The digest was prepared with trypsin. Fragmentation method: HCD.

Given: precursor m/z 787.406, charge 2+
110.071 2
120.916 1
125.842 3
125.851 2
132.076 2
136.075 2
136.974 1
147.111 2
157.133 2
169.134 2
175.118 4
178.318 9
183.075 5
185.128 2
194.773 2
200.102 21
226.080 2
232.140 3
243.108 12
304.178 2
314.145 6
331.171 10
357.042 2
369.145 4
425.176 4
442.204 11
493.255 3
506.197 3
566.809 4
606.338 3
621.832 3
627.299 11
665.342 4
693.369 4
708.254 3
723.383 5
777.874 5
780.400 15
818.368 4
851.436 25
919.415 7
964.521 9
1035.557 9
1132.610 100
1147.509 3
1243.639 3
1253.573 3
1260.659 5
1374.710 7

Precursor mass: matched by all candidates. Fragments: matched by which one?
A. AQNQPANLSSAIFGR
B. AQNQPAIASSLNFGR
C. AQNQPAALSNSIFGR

B.

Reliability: firm, 99%
Fragment matches:
m/z 1132.61: y(11)
m/z 851.44: y(8)
m/z 200.10: b(2)
m/z 780.40: y(7)
m/z 243.11: int(QN)
m/z 442.20: b(4)
m/z 964.52: y(9)
m/z 1035.56: y(10)
m/z 1374.71: y(13)
m/z 314.15: b(3)
m/z 1260.66: y(12)
m/z 183.08: b(2)-NH3
m/z 723.38: b(7)
m/z 566.81: y(11)²⁺
m/z 693.37: y(6)
m/z 175.12: y(1)
m/z 425.18: b(4)-NH3
m/z 621.83: y(12)-H2O²⁺
m/z 493.26: y(4)
m/z 232.14: y(2)
m/z 1243.64: y(12)-NH3
m/z 606.34: y(5)
m/z 157.13: int(AI-CO)
m/z 185.13: int(AI)